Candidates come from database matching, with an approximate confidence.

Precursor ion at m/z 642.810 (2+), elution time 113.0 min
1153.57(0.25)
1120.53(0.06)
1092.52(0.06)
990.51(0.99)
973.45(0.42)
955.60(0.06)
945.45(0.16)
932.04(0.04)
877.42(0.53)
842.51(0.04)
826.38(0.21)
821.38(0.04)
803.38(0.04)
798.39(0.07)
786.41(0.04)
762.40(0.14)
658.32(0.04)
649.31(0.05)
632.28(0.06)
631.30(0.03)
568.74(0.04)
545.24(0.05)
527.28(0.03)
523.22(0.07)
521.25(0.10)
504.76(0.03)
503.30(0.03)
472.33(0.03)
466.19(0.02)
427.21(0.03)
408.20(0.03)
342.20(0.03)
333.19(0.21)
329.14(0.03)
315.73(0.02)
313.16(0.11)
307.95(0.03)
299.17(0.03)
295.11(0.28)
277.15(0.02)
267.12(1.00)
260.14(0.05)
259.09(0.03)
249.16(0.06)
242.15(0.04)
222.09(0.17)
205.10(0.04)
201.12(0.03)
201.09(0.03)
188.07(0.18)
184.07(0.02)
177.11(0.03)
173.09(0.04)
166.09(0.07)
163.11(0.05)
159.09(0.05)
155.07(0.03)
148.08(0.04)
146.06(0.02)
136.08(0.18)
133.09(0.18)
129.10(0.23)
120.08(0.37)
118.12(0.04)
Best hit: MYIDLQGMKW
Match probability: 99%
Close rivals: none close
Mods: none
Formula: C59H89N13O15S2
Bond coverage: 9 of 9
Precursor neutral mass: 1283.605 Da
Peak annotations:
y(1): 205.10
y(2): 333.19
y(4): 521.25
y(5): 649.31
y(6): 762.40
y(7): 877.42
y(8): 990.51
y(9): 1153.57
b(2): 295.11
b(3): 408.20
b(4): 523.22
b(7): 821.38
y(5)-NH3: 632.28
b(7)-H2O: 803.38
a(2): 267.12
internal LQ: 242.15
internal YI-CO: 249.16
internal MK: 260.14
internal YI: 277.15
internal LQG: 299.17
internal IDL: 342.20
immonium Y: 136.08
immonium W: 159.09

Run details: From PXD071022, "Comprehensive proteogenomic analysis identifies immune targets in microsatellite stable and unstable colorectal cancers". Derived from Homo sapiens. The sample: material: primary tumor tissue (sigmoid colon); clinical group: colon adenocarcinoma; extract: HLA class I peptides (W6/32 immunoprecipitation). The samples were not digested with a protease. Acquisition was done on Orbitrap Ascend.